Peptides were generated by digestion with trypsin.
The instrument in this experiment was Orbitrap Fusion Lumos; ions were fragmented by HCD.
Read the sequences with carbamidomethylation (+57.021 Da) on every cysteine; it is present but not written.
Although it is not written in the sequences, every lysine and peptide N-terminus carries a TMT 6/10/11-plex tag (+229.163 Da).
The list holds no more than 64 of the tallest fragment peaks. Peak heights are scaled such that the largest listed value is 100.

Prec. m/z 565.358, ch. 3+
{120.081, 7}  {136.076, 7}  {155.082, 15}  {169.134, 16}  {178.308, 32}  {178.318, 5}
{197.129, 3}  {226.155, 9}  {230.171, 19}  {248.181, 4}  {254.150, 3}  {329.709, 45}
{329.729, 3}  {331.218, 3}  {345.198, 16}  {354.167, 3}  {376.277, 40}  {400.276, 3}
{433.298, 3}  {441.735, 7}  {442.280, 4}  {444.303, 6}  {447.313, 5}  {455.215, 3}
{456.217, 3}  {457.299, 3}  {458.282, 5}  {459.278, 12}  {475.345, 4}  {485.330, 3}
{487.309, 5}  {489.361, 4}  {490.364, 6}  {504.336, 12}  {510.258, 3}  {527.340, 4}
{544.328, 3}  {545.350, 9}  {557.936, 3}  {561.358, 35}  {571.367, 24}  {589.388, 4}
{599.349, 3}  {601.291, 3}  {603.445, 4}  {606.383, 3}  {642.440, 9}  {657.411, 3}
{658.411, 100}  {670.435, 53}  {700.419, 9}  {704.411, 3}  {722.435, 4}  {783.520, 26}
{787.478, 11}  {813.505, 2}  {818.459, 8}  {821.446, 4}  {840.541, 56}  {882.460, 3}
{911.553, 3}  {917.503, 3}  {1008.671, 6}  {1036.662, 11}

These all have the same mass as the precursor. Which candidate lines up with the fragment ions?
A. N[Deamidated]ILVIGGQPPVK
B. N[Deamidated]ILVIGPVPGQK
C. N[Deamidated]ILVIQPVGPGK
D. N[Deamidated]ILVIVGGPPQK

The answer is B.

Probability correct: 99%
Peak assignments: 658.411 [y4] | 840.541 [b6] | 670.435 [b4] | 329.709 [y4²⁺] | 376.277 [y1] | 561.358 [y3] | 783.520 [b5] | 571.367 [b3] | 230.171 [whole tag] | 345.198 [b1] | 169.134 [int PV-CO] | 155.082 [int GP] | 504.336 [y2] | 1036.662 [b8] | 642.440 [a4] | 1008.671 [a8] | 487.309 [y2-NH3] | 458.282 [b2] | 197.129 [int PV] | 544.328 [y3-NH3] | 911.553 [y7] | 254.150 [int GPV]